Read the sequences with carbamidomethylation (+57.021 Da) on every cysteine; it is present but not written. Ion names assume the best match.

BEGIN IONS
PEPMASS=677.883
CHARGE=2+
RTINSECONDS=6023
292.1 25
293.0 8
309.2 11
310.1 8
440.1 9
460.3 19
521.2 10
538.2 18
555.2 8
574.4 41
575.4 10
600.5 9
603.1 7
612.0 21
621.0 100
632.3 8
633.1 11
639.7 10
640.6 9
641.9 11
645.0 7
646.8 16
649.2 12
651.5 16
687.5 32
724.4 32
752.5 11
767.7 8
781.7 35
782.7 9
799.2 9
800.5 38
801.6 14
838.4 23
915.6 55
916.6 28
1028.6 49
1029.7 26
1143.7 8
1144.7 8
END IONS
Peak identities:
460.3 y4+
574.4 y5+ +N
687.5 y6+ +L
800.5 y7+ +L
915.6 y8+ +D
1028.6 y9+ +L
1143.7 y10+ +D
621.0 y11++ +P
440.1 b4+
555.2 b5+ +D
612.0 y11-H2O++
309.2 b3-H2O+
538.2 b5-NH3+
575.4 y5+ 13C
801.6 y7+ 13C
916.6 y8+ 13C
1029.7 y9+ 13C
Proposed sequence: NPDLDLLNSLIK, probability 0.99
Modifications: none
Chemical formula: C60H103N15O20
Calculated monoisotopic mass: 1353.7504 Da
Explained intensity: 62%
Bonds covered: 8 of 11
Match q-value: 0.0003
Order not shown by the fragments: S9-K12

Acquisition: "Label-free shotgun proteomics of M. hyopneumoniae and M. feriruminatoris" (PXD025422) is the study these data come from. Species in the dataset: Mesomycoplasma hyopneumoniae 232 and Mycoplasma feriruminatoris. The sample: strain: 232; material: cells; medium: Hayflick medium without glucose with 0.5% sodium pyruvate; time: 48 h growth. Protease: trypsin. The spectra come from LTQ Orbitrap Velos, and fragmentation was by CID. Expect fragment mass errors of up to 0.5 m/z.